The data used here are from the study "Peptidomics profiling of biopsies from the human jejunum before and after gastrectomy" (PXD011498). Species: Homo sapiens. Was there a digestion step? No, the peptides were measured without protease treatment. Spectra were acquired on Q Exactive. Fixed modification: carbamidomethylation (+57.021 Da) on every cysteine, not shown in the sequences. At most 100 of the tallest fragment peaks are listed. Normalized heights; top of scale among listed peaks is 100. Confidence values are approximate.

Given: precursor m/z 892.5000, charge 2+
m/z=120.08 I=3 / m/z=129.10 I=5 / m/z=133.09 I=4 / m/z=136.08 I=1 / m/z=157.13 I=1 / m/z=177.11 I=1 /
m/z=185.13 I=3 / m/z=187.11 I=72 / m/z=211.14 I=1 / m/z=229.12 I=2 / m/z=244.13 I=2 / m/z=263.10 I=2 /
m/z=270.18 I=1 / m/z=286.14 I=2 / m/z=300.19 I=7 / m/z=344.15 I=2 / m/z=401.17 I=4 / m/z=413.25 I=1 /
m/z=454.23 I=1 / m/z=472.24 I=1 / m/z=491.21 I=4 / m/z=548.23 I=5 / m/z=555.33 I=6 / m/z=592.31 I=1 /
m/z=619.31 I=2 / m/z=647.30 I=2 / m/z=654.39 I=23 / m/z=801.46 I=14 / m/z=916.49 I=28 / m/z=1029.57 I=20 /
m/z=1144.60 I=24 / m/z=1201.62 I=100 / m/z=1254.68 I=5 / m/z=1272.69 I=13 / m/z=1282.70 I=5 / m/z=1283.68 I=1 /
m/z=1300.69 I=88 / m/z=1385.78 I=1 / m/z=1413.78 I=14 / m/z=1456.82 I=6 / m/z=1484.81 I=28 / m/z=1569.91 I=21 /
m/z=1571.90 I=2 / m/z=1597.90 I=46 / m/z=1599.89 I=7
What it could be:
#1 (ac)-TLRAAVFDLDGVLALPA: 0.99
Mods: acetylation on the N-terminus; Molecular formula: C82H134N20O24; Matched intensity: 92%; Bond coverage: 12 of 16; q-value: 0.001; Protein: Bifunctional epoxide hydrolase 2 (EPHX2, P34913); Protein positions: 2-18; Taxon: Homo sapiens; Order taken from the database: T1-R3, P16-A17
Fragment assignments:
m/z 187.11: y2
m/z 300.19: y3
m/z 413.25: b3
m/z 555.33: b5
m/z 654.39: b6
m/z 801.46: b7
m/z 916.49: b8
m/z 1029.57: b9
m/z 1144.60: b10
m/z 1201.62: b11
m/z 1300.69: b12
m/z 1413.78: b13
m/z 1484.81: b14
m/z 1597.90: b15
m/z 592.31: b11-H2O(2+)
m/z 1272.69: a12
m/z 1385.78: a13
m/z 1456.82: a14
m/z 1569.91: a15
m/z 157.13: LA-CO internal
m/z 185.13: LA internal
m/z 211.14: LP internal
m/z 229.12: DL internal
m/z 263.10: FD internal
m/z 270.18: GVL internal
m/z 286.14: LDG internal
m/z 344.15: DLD internal
m/z 401.17: DLDG internal
m/z 491.21: FDLD internal
m/z 120.08: imm(F)